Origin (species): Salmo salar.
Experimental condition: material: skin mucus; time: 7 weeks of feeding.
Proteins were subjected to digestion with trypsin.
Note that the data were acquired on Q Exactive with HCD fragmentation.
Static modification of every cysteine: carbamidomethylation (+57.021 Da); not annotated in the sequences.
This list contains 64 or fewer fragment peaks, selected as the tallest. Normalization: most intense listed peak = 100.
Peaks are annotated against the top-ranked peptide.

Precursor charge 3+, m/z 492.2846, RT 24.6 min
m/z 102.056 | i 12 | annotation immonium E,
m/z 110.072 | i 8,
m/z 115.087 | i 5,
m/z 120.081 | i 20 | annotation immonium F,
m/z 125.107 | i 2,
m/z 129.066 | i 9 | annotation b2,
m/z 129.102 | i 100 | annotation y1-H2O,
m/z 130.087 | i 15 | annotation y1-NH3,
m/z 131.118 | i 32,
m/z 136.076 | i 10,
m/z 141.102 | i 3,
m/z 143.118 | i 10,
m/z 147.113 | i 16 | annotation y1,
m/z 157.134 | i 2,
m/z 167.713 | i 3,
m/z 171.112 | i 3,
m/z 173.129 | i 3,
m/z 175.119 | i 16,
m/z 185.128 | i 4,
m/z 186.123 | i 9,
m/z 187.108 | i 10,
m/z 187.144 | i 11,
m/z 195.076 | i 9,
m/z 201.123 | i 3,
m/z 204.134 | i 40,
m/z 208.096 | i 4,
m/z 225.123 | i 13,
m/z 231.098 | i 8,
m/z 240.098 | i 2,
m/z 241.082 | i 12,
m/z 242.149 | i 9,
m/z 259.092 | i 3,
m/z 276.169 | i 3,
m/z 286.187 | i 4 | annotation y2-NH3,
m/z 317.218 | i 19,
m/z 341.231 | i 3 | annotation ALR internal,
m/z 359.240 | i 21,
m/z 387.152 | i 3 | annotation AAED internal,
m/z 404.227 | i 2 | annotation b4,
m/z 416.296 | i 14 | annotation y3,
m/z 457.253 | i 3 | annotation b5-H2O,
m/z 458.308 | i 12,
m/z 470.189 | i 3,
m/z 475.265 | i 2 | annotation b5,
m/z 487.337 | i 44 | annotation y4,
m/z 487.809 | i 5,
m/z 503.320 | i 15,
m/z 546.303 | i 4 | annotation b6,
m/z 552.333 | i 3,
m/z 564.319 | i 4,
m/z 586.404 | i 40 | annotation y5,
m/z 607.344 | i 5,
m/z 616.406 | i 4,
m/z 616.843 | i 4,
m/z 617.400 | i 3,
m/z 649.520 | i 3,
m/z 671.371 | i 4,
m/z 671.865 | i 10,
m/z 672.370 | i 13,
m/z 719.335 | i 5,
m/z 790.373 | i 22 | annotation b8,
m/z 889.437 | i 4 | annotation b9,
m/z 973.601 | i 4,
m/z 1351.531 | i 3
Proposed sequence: AGFKAAEDVVALRK
Probability: 0.99
Formula: C66H111N19O19 | Source protein: Annexin (ANXA3, B5X999)